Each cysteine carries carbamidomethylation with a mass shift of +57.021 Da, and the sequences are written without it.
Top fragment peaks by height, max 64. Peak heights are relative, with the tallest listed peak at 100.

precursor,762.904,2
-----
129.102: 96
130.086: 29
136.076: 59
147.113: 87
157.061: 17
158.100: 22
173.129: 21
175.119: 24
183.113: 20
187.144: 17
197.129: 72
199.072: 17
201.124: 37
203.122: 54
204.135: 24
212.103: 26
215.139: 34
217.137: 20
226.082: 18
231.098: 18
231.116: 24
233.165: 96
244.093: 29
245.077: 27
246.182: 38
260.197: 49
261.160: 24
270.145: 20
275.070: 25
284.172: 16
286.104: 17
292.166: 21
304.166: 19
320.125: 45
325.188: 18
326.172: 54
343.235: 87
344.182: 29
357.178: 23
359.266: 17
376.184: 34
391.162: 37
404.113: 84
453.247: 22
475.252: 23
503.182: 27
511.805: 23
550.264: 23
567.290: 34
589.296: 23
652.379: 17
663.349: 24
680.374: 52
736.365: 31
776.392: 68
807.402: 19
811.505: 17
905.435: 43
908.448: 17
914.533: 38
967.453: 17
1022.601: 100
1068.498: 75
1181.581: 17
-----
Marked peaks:
129.102  y1-H2O
147.113  y1
136.076  Imm-Y
320.125  b3
914.533  y9
246.182  y2
130.086  y1-NH3
967.453  b9
359.266  y3
Leading candidate: DGFYKGEVAQAIVK
Probability correct: 90%
Chemical formula: C70H109N17O21
Calculated monoisotopic mass: 1523.7984 Da
Intensity explained: 19%
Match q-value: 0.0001
From protein: Glutathione hydrolase proenzyme (ggt, D5REI2)
Residues: 250-263
Species: Fusobacterium nucleatum
Observed mass: 1523.793 Da
Stretches of unproven order: D1-F3, Y4-K5, G6-A9, Q10-A11

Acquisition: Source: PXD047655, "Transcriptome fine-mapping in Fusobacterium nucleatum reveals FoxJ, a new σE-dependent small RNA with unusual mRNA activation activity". Taxonomy: Fusobacterium nucleatum subsp. nucleatum ATCC 23726. Experimental condition: strain: ATCC 23726; material: cells; genome: NZ_CP028109.1. Proteins were cut into peptides with trypsin. Which instrument and fragmentation? Orbitrap Fusion and HCD.